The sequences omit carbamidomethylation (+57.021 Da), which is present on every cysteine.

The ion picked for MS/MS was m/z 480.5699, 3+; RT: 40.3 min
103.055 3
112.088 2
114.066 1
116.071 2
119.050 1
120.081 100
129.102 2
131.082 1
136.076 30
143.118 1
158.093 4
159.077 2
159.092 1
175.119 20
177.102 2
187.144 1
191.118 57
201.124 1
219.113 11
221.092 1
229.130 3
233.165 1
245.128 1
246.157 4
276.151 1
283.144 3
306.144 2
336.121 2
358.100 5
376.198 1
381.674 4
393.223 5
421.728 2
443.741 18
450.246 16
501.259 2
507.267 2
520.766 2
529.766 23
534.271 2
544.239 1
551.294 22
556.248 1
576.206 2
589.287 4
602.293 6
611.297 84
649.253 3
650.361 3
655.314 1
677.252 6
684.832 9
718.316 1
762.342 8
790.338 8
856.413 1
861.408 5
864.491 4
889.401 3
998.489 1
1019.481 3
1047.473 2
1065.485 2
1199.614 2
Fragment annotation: y(1) +R (175.12); y(2) +A (246.16); y(3) +F (393.22); y(4) +G (450.25); y(5) +T (551.29); y(5)^2 (276.15); y(6) +V (650.36); y(8) +TL (864.49); y(9)^2 +D(na) (501.26); y(10)^2 +G (529.77); y(11)^2 +Y (611.30); y(12)^2 +F (684.83); b(2) +AF (219.11); b(5) +YGD(na) (576.21); b(6) +T (677.25); b(7) +L (790.34); b(8) +V (889.40); b(10) +TG (1047.47); y(1)-NH3 (158.09); y(2)-NH3 (229.13); y(3)-NH3 (376.20); y(5)-NH3 (534.27); y(10)-H2O^2 (520.77); y(11)-H2O^2 (602.29); a(2) (191.12); a(7) (762.34); a(8) (861.41); a(10) (1019.48); internal TG-CO (131.08); internal TG (159.08); internal VT (201.12); internal YG (221.09); internal TGF (306.14); internal YGD(na) (358.10); R-NH3 immonium (112.09); F immonium (120.08); Y immonium (136.08)
What it could be: {"AFYGDTLVTGFAR, carrying a sodium ion in place of a proton (+21.982 Da) at an undetermined site": "90%"}
Protein: Methylcrotonoyl-CoA carboxylase beta chain, mitochondrial (MCCC2, Q9HCC0)
Taxon: Homo sapiens

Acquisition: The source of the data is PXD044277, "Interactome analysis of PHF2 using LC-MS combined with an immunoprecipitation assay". Source species: Homo sapiens. Peptides were generated by digestion with trypsin. Acquisition: HCD on Q Exactive.